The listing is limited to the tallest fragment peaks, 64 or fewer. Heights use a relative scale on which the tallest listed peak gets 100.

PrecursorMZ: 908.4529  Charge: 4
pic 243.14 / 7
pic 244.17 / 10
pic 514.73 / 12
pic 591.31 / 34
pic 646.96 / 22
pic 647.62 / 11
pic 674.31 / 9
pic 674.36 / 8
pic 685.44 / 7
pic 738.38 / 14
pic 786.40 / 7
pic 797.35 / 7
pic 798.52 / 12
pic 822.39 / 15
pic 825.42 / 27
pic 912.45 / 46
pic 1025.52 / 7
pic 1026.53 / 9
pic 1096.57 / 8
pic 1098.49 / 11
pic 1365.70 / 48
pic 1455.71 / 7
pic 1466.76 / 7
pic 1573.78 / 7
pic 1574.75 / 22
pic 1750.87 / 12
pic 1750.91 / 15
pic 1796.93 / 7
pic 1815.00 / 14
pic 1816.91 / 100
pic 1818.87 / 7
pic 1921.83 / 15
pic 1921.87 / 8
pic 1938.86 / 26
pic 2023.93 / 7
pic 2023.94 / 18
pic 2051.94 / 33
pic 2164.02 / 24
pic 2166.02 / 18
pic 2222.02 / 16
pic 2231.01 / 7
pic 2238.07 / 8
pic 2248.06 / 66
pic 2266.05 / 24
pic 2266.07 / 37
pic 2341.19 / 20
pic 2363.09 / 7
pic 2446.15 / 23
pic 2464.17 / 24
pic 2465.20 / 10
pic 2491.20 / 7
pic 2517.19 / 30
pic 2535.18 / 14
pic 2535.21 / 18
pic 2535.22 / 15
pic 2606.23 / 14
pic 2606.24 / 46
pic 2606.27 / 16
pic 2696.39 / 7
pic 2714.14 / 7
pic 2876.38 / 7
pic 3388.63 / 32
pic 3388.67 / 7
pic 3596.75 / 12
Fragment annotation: 244.17 = y2 | 591.31 = y5 | 738.38 = y6 | 825.42 = y7 | 912.45 = y8 | 1096.57 = y10 | 1365.70 = y13 | 1466.76 = y14 | 2341.19 = y22 | 3388.63 = y32 | 1938.86 = b18 | 646.96 = b18^3+ | 2051.94 = b19 | 2266.07 = b21 | 2464.17 = b23 | 2535.21 = b24 | 2606.24 = b25 | 674.36 = y13-18^2+ | 1921.83 = b18-17 | 2248.06 = b21-18 | 2446.15 = b23-18 | 2517.19 = b24-18 | 2876.38 = b28-17 | 2023.94 = a19 | 2238.07 = a21
Top hit: NKDGSVGYNAHFPQNDHGIITPTAALSSFPYSPK
Conf.: 0.90
Alternative assignments: none in contention
Chemical formula: C163H240N44O51 | Error: +7.9 ppm | Intensity explained: 54% | Observed mass: 3629.782 Da | Residues the ladder does not order: N1-K2, D3-F12, P13-G18, P22-T23, P30-S32, P33-K34

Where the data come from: The sample was prepared from Chryseobacterium nematophagum. Experimental condition: material: culture supernatant (secreted proteins); time: overnight culture; extract: TCA precipitation. The protease here was trypsin. Instrument used: timsTOF HT.